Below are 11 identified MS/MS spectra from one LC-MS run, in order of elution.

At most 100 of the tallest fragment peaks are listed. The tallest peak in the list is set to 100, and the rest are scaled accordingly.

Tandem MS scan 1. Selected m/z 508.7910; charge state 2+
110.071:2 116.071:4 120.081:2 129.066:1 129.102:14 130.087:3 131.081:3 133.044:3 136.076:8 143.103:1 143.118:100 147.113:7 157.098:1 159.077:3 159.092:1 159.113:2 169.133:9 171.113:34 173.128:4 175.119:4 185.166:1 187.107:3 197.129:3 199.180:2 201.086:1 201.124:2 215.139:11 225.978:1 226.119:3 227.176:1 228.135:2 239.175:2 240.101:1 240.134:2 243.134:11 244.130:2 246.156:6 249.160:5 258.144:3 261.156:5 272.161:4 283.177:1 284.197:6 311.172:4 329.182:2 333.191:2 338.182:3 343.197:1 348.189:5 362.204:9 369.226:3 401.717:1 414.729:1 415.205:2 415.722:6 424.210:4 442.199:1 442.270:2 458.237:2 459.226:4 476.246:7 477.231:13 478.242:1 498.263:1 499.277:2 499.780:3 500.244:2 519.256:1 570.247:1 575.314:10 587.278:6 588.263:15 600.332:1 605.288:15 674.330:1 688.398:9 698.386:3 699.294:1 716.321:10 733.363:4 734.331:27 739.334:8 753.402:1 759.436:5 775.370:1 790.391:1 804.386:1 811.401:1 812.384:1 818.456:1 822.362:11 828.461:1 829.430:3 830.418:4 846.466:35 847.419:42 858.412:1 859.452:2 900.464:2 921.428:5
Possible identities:
1. AVSALVQSNK	99%
Chemical formula: C43H77N13O15
Theoretical neutral mass: 1015.5662 Da
Precursor error: +1.2 ppm
Matched intensity: 47%
Bonds covered: 8 of 9
Peak identities:
a2: 143.118
y8: 846.466
b2: 171.113
y1-H2O: 129.102
y5: 575.314
y6: 688.398
y4: 476.246
y1: 147.113
int(ALV): 284.197
y7: 759.436
y2: 261.156
y3: 348.189
int(SAL): 272.161
b4-H2O: 311.172
int(SA-CO): 131.081
y1-NH3: 130.087
precursor-H2O²⁺: 499.780
int(VS): 187.107
b3: 258.144
int(SA): 159.077
y2-NH3: 244.130
b3-H2O: 240.134
int(VQ): 228.135
int(VS-CO): 159.113
y4-H2O: 458.237
b4: 329.182
b5: 442.270
y8-H2O: 828.461
y8-H2O²⁺: 414.729

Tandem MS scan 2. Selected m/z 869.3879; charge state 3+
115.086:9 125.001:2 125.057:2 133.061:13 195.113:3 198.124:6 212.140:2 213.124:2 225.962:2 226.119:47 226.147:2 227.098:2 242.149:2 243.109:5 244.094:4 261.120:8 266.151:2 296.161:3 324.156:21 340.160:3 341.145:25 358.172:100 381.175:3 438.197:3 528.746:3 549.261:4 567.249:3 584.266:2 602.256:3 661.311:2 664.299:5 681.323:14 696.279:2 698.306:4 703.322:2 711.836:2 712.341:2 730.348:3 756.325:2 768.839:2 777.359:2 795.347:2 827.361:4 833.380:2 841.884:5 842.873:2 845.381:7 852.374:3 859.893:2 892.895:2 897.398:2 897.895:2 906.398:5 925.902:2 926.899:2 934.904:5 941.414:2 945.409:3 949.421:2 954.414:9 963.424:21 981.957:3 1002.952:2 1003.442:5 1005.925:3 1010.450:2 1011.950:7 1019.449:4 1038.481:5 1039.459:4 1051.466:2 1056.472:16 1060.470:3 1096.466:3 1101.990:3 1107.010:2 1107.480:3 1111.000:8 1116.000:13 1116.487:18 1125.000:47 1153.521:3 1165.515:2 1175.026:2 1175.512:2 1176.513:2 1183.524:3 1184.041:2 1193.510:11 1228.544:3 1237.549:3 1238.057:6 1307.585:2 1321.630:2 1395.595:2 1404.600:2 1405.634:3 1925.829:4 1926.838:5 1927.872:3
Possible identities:
1. ETSFHKDPNPPATMEEGGPPEPQN	99%
Chemical formula: C111H164N30O41S
Theoretical neutral mass: 2605.1391 Da
Precursor error: +1.1 ppm
Matched intensity: 79%
Bonds covered: 17 of 23
Peak identities:
y3: 358.172
int(PQ): 226.119
b21²⁺: 1125.000
y3-NH3: 341.145
int(PPE): 324.156
b18²⁺: 963.424
b21-NH3²⁺: 1116.487
b9: 1056.472
y6: 681.323
y1: 133.061
b21-H2O²⁺: 1116.000
b18-H2O²⁺: 954.414
y2: 261.120
b7: 845.381
b19²⁺: 1011.950
b23²⁺ M+1: 1238.057
int(PQ-CO): 198.124
b16²⁺: 906.398
b9-H2O: 1038.481
b18 M+1: 1926.838
y2-H2O: 243.109
b19-NH3²⁺: 1003.442
y6-NH3: 664.299
b17²⁺: 934.904
b15²⁺: 841.884
y2-NH3: 244.094
b7-H2O: 827.361
b18: 1925.829
b9-NH3: 1039.459
b20²⁺: 1060.470
b23²⁺: 1237.549
b9²⁺: 528.746
b6: 730.348
int(GPPE): 381.175
y3-H2O: 340.160
b10: 1153.521
int(PP): 195.113
b5: 602.256
y5-NH3: 567.249
b23-H2O²⁺: 1228.544
b13-NH3: 1405.634
b6-H2O: 712.341
y5: 584.266
int(PPA): 266.151
b13-NH3²⁺: 703.322
b16-NH3²⁺: 897.895
y19²⁺: 1002.952
b14²⁺: 777.359
b12²⁺: 661.311
b12: 1321.630
b13²⁺: 711.836
b20-H2O²⁺: 1051.466
b14-NH3²⁺: 768.839
b17-H2O²⁺: 925.902
b16-H2O²⁺: 897.398

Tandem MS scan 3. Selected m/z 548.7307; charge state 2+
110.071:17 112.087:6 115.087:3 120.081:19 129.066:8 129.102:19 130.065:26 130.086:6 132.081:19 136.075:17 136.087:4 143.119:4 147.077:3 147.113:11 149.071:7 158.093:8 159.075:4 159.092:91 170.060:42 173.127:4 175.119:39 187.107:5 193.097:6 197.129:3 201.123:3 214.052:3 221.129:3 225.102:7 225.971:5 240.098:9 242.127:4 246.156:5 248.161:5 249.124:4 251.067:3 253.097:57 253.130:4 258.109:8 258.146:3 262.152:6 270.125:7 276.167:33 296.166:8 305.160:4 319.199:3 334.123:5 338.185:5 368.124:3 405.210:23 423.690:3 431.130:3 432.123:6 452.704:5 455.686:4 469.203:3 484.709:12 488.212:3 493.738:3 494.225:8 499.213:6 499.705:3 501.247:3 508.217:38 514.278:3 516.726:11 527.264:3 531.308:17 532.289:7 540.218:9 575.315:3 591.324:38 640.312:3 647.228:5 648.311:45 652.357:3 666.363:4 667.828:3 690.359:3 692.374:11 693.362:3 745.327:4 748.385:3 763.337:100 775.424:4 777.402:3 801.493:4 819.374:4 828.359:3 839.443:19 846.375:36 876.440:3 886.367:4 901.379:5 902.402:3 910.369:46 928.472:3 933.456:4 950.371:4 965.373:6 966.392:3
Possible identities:
1. WM(+15.99)DGWETR	99%
Chemical formula: C48H65N13O15S
Theoretical neutral mass: 1095.4444 Da
Precursor error: +2.2 ppm
Matched intensity: 41%
Bonds covered: 6 of 7
Peak identities:
y6: 763.337
immonium W: 159.092
y7: 910.369
y5: 648.311
y1: 175.119
y7-CH4SO: 846.375
y2: 276.167
y3: 405.210
precursor-NH3²⁺: 540.218
y1-NH3: 158.093
b2-CH4SO: 270.125
immonium R-NH3: 112.087
b2: 334.123
y7²⁺: 455.686
y6-H2O: 745.327
y7-CH4SO²⁺: 423.690

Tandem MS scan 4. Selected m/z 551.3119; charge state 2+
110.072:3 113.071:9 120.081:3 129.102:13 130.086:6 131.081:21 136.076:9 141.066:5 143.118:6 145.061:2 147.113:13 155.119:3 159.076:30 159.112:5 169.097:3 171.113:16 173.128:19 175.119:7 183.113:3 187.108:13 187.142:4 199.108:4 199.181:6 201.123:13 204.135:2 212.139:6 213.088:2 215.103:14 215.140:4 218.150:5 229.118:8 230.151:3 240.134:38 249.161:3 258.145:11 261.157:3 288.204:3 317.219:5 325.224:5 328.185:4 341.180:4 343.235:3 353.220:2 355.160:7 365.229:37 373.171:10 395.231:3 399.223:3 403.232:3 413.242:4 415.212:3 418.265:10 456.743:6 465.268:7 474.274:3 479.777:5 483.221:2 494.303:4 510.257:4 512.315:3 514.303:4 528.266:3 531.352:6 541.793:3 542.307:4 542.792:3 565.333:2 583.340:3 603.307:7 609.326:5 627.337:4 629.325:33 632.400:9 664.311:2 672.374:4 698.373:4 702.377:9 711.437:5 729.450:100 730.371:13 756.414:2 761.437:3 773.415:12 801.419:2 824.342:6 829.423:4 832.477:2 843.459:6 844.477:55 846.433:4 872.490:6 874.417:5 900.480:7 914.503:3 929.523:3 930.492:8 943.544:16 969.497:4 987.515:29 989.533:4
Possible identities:
1. GTVDPTLTVAK	99%
Chemical formula: C48H84N12O17
Theoretical neutral mass: 1100.6077 Da
Precursor error: +1.4 ppm
Matched intensity: 57%
Bonds covered: 9 of 10
Peak identities:
y7: 729.450
y8: 844.477
b3-H2O: 240.134
y7²⁺: 365.229
b2: 159.076
a2: 131.081
int(VA): 171.113
y9: 943.544
int(VD): 215.103
y2-NH3: 201.123
y1: 147.113
y1-H2O: 129.102
int(VD-CO): 187.108
b3: 258.145
y4: 418.265
b4: 373.171
y6: 632.400
b4-H2O: 355.160
int(VA-CO): 143.118
y5: 531.352
y1-NH3: 130.086
y3: 317.219
y2: 218.150
b2-H2O: 141.066
y7-H2O: 711.437
int(PTLT): 413.242
precursor-H2O²⁺: 542.307
int(TL-CO): 187.142
int(TL): 215.140
int(PT): 199.108
precursor-NH3²⁺: 542.792
a3: 230.151
int(DP): 213.088
Likely co-fragmented peptide: IDVAVEAAAGGK [z=2] - y2 204.135, b2 229.118, y3 261.157, b3 328.185, b4 399.223, y5 403.232, y7 603.307, b6 627.337, b7 698.373, y8 702.377, y9 773.415, y10 872.490, y11 987.515

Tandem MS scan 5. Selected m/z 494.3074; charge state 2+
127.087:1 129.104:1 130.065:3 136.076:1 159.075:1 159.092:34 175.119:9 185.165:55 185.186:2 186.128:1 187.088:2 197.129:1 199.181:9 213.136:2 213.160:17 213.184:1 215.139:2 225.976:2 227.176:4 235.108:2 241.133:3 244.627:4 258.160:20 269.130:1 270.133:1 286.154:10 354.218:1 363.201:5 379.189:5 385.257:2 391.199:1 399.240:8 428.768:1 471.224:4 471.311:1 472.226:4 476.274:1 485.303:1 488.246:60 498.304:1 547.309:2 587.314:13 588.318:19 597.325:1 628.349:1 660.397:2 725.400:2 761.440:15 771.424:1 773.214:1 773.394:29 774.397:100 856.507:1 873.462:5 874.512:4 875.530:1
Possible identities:
1. ILTLATVEK	90%
Chemical formula: C45H82N10O14
Theoretical neutral mass: 986.6012 Da
Precursor error: -1.0 ppm
Matched intensity: 9%
Bonds covered: 5 of 8
Peak identities:
y7: 761.440
a2: 199.181
b2: 227.176
y8: 874.512
y5: 547.309
y6: 660.397
y4: 476.274
y8-H2O: 856.507
y1-H2O: 129.104
y8-H2O²⁺: 428.768
precursor-H2O²⁺: 485.303
Likely co-fragmented peptide: LVWVPSER [z=2] - y1 175.119, b2 213.160, b3 399.240, y4 488.246, b4 498.304, y5 587.314, y6 773.394

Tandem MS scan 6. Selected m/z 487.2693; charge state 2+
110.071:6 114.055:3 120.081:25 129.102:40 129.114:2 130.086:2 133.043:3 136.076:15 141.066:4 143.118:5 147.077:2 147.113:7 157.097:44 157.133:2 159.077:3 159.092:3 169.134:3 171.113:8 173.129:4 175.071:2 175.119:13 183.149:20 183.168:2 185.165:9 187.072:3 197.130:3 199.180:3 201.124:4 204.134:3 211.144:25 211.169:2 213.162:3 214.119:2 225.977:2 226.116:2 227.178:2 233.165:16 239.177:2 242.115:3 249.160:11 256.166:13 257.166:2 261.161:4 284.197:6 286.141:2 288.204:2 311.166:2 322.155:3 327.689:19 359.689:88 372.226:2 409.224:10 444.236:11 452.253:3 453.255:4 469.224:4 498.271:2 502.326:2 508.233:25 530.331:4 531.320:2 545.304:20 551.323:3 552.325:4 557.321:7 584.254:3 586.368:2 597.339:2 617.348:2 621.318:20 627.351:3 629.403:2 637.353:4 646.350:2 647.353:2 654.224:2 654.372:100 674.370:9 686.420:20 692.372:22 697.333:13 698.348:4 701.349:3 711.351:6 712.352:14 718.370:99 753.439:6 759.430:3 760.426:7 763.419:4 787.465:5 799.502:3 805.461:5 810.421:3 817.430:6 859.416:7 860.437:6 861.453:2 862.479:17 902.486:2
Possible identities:
1. GVVPLWM(+15.99)R	99%
Chemical formula: C45H72N12O10S
Theoretical neutral mass: 972.5215 Da
Precursor error: +2.6 ppm
Matched intensity: 53%
Bonds covered: 6 of 7
Peak identities:
y5-CH4SO: 654.372
y5: 718.370
y5²⁺: 359.689
b2: 157.097
a2: 129.102
y3: 508.233
y4: 621.318
y5-CH4SO²⁺: 327.689
b3: 256.166
y1: 175.119
y3-CH4SO: 444.236
y6²⁺: 409.224
y4-CH4SO: 557.321
y6-CH4SO: 753.439
y5-NH3: 701.349
y2: 322.155
immonium W: 159.092
immonium R: 129.114
y4²⁺: 311.166

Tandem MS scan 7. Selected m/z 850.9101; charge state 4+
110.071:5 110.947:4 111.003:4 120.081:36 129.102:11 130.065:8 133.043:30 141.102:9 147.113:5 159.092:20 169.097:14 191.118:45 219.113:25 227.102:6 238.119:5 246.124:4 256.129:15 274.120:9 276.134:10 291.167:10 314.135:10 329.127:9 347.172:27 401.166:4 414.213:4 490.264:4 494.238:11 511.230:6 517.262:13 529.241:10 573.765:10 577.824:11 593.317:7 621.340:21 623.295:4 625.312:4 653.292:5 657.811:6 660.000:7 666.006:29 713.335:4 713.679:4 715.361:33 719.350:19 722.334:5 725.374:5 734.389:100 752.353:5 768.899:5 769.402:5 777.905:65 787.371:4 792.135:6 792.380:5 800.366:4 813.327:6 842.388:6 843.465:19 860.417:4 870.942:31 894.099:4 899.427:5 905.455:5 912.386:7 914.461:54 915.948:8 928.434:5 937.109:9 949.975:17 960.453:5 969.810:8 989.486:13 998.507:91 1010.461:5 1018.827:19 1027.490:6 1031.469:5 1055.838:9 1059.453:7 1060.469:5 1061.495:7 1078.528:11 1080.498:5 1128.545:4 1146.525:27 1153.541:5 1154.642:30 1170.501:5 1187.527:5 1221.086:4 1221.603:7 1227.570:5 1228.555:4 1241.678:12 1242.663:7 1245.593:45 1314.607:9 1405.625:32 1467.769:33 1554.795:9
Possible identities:
1. AFQFVETHGEVC(+57.02)PASWSPESPTIKPTPEGSK	99%
Chemical formula: C152H226N38O49S
Theoretical neutral mass: 3399.6082 Da
Precursor error: +0.9 ppm
Matched intensity: 83%
Bonds covered: 21 of 30
Peak identities:
y14²⁺: 734.389
y19²⁺: 998.507
y15²⁺: 777.905
y17²⁺: 914.461
a2: 191.118
b11: 1245.593
immonium F: 120.081
y7: 715.361
y14: 1467.769
b12: 1405.625
y16²⁺: 870.942
immonium C(cam): 133.043
y11: 1154.642
y19³⁺: 666.006
b3: 347.172
b10: 1146.525
b2: 219.113
y12²⁺: 621.340
immonium W: 159.092
y8: 843.465
y20³⁺: 719.350
y28³⁺: 1018.827
y18²⁺: 949.975
int(PAS): 256.129
int(PA): 169.097
y5: 517.262
y12: 1241.678
y20²⁺: 1078.528
y11²⁺: 577.824
y1-H2O: 129.102
b4: 494.238
b10²⁺: 573.765
int(PASWS): 529.241
y3: 291.167
int(SPE): 314.135
int(FQ): 276.134
int(PA-CO): 141.102
int(SW): 274.120
int(C(+57.02)PA): 329.127
y15: 1554.795
y27³⁺: 969.810
y29³⁺: 1061.495
b5: 593.317
int(PE): 227.102
y15-NH3²⁺: 769.402
y17-H2O²⁺: 905.455
int(PAS-H2O): 238.119
b11-H2O: 1227.570
y15-H2O²⁺: 768.899
y1: 147.113
immonium H: 110.071
b8: 960.453
y14-H2O²⁺: 725.374
b25³⁺: 928.434
int(SW-CO): 246.124
int(SPES): 401.166
b11-NH3: 1228.555
b11²⁺: 623.295
y23²⁺: 1221.086

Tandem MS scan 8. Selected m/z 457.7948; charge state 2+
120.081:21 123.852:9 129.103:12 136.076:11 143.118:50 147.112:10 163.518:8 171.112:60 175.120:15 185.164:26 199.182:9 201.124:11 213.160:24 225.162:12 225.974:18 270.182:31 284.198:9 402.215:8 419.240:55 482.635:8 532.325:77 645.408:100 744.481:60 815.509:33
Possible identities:
1. VAVIIPFR	99%
Chemical formula: C45H75N11O9
Theoretical neutral mass: 913.5749 Da
Precursor error: +0.1 ppm
Matched intensity: 84%
Bonds covered: 6 of 7
Peak identities:
y5: 645.408
y4: 532.325
b2: 171.112
y6: 744.481
y3: 419.240
a2: 143.118
y7: 815.509
b3: 270.182
int(VI-CO): 185.164
int(VI): 213.160
immonium F: 120.081
y1: 175.120
int(AVI): 284.198
y3-NH3: 402.215

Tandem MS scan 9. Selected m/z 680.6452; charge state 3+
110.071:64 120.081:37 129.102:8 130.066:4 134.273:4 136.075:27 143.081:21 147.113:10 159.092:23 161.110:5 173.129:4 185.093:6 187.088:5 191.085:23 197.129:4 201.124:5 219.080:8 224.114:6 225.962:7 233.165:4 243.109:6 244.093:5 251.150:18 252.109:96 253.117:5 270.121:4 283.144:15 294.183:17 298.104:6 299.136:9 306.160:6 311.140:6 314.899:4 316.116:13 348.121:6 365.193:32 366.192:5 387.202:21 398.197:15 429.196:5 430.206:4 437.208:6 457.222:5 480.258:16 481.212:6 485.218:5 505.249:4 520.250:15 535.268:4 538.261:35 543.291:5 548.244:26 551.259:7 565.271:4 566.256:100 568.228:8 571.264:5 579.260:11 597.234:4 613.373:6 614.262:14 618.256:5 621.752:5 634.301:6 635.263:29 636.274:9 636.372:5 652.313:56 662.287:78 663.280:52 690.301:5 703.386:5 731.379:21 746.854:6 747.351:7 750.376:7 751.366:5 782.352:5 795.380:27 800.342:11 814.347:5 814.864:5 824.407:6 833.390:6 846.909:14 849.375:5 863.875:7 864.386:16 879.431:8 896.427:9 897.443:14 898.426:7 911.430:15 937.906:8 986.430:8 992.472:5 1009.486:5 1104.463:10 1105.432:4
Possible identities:
1. SMESLIM(+15.99)VFHHYASEDK	90%
Chemical formula: C89H134N22O29S2
Theoretical neutral mass: 2038.9128 Da
Precursor error: +0.5 ppm
Matched intensity: 21%
Bonds covered: 7 of 16
Peak identities:
immonium H: 110.071
immonium F: 120.081
immonium Y: 136.075
b5: 548.244
a2: 191.085
y15²⁺: 911.430
y14²⁺: 846.909
y1: 147.113
y1-H2O: 129.102
b2: 219.080
y15-CH4SO²⁺: 879.431
y8: 986.430
y12²⁺ M+1: 747.351
y12²⁺: 746.854
b3: 348.121
y7: 849.375
y3-H2O²⁺: 187.088
y11²⁺: 690.301

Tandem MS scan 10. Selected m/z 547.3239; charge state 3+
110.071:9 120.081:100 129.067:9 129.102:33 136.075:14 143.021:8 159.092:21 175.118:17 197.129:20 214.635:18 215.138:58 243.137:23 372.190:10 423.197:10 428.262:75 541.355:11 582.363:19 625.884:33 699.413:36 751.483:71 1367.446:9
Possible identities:
1. ELFSGLNKPLLPVGR	99%
Chemical formula: C76H126N20O20
Theoretical neutral mass: 1638.9457 Da
Precursor error: +2.5 ppm
Matched intensity: 81%
Bonds covered: 7 of 14
Peak identities:
immonium F: 120.081
y4: 428.262
y7: 751.483
a2: 215.138
y13²⁺: 699.413
y12²⁺: 625.884
b2: 243.137
int(PV): 197.129
y11²⁺: 582.363
y4²⁺: 214.635
y1: 175.118
y5: 541.355
b3-H2O: 372.190

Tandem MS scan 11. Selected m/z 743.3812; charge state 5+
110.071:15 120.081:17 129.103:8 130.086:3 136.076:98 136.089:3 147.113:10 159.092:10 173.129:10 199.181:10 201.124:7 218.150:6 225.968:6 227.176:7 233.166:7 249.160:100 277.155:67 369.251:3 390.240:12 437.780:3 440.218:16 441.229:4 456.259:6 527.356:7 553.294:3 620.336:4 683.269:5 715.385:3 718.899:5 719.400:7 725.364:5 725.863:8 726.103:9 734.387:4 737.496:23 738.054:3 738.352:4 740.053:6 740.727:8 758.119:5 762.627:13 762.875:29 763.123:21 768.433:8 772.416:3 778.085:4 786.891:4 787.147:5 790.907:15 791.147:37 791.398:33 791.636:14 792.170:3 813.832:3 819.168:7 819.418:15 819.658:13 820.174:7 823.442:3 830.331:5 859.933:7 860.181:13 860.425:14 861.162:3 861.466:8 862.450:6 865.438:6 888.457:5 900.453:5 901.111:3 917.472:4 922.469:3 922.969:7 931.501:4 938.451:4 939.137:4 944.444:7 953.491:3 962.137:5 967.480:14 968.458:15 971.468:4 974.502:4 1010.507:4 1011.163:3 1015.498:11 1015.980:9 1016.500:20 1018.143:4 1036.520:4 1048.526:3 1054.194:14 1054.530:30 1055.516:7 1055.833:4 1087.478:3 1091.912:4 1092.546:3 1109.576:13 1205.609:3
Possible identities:
1. YLYLLFSDDDHLPFDHWVFNTEAHPLPVIAK	90%
Chemical formula: C179H250N40O47
Theoretical neutral mass: 3711.8402 Da
Precursor error: +7.9 ppm
Matched intensity: 53%
Bonds covered: 17 of 30
Peak identities:
a2: 249.160
immonium Y: 136.076
b2: 277.155
y27³⁺ M+1: 1054.530
y7: 737.496
y26³⁺: 1016.500
immonium F: 120.081
b3: 440.218
immonium H: 110.071
y25³⁺: 967.480
y27³⁺: 1054.194
y19²⁺: 1109.576
int(LYL): 390.240
immonium W: 159.092
int(LL-CO): 199.181
y1: 147.113
y1-H2O: 129.103
y14²⁺: 768.433
y15²⁺: 861.466
y5: 527.356
int(LL): 227.176
y2-NH3: 201.124
y13²⁺ M+1: 719.400
y2: 218.150
y19³⁺: 740.053
y13²⁺: 718.899
y16³⁺: 620.336
y24³⁺: 938.451
y7²⁺: 369.251
y21³⁺: 823.442
y1-NH3: 130.086
y8²⁺: 437.780
b4: 553.294

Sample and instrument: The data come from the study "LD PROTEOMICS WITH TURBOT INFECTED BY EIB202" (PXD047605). The biological material was derived from Scophthalmus maximus. Turbot were injected intraperitoneally with PBS, live Edwardsiella piscicida EIB202, or inactivated EIB202 to test how immune stimulation changes the liver lipid droplet proteome. Liver lipid droplets were isolated 48 hours after injection and analysed by label-free quantitative proteomics. Sample details: material: liver lipid droplets; time: 48 hours post-injection; treatment: PBS injection (control). Proteolysis was carried out with trypsin. Mass spectrometer Q Exactive HF, fragmentation HCD.